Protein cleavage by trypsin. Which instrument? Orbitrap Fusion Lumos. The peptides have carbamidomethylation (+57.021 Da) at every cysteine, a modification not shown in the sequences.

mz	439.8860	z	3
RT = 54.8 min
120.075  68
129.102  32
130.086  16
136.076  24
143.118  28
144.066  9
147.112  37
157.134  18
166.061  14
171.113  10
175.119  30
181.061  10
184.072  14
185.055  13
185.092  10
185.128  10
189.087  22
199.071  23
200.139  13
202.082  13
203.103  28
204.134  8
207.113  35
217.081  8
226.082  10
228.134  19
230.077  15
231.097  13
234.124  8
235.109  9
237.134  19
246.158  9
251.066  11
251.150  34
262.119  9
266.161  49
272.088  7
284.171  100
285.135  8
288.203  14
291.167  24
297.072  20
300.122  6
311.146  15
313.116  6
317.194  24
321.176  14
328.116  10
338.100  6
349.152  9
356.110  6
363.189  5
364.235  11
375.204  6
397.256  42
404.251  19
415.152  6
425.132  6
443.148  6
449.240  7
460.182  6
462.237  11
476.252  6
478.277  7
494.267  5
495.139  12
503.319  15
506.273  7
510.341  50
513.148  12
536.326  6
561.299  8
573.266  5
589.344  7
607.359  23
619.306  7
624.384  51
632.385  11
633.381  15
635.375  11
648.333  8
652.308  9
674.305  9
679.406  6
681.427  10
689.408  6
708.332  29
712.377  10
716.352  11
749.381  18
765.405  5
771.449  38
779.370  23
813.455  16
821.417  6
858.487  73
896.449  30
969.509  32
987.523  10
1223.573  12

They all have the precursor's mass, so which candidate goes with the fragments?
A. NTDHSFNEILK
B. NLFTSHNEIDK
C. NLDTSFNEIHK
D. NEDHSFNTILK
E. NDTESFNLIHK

E fits best.

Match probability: 99%
Fragment ions:
y1-H2O	129.10
y1-NH3	130.09
y1	147.11
a2	202.08
b2	230.08
y2-H2O	266.16
y2	284.17
b3-H2O	313.12
internal-SFN	349.15
internal-LIH	364.24
internal-FNL	375.20
y3	397.26
internal-SFNL	462.24
internal-NLIH	478.28
y8(2+)	494.27
y4	510.34
y5-NH3	607.36
y5	624.38
y6	771.45
y7	858.49
y8-H2O	969.51
y8	987.52